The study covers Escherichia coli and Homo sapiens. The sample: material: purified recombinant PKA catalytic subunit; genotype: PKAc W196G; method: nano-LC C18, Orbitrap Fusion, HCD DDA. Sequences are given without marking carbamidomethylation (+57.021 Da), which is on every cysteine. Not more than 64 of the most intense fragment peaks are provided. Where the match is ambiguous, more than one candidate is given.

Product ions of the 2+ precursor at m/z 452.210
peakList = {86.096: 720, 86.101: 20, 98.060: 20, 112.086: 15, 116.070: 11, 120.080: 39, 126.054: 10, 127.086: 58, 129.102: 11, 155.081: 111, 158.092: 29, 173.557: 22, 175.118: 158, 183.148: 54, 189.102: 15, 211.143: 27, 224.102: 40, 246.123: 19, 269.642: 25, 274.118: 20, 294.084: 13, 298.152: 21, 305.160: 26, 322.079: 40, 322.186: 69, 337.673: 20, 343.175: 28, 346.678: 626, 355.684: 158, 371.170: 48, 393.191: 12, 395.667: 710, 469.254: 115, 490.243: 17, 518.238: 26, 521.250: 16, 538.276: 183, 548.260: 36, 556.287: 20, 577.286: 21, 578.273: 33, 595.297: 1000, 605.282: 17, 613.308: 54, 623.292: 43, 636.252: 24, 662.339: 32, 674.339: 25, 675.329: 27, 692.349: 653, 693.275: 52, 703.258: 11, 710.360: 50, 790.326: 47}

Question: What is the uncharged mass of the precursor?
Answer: The m/z less the proton mass (1.00728), all multiplied by 2, is 902.405 Da.

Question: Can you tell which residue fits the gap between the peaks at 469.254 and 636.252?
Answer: For a gap of 166.998, the match is serine (S) with phosphorylation, with residue mass 166.998.

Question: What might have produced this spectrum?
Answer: IPGS[Phospho]FFR
Assignment confidence: near certain
Next best: none found

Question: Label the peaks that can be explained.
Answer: 595.297 -> y5-H3PO4 | 86.096 -> L/I immonium | 395.667 -> y6^2+ | 692.349 -> y6-H3PO4 | 346.678 -> y6-H3PO4^2+ | 538.276 -> y4-H3PO4 | 175.118 -> y1 | 469.254 -> y3 | 155.081 -> internal PG | 322.186 -> y2 | 127.086 -> internal PG-CO | 183.148 -> a2 | 693.275 -> y5 | 790.326 -> y6 | 322.079 -> internal PGS[Phospho] | 120.080 -> F immonium | 158.092 -> y1-NH3 | 211.143 -> b2 | 305.160 -> y2-NH3 | 269.642 -> y4-H3PO4^2+ | 636.252 -> y4 | 298.152 -> y5-H3PO4^2+ | 112.086 -> R-NH3 immonium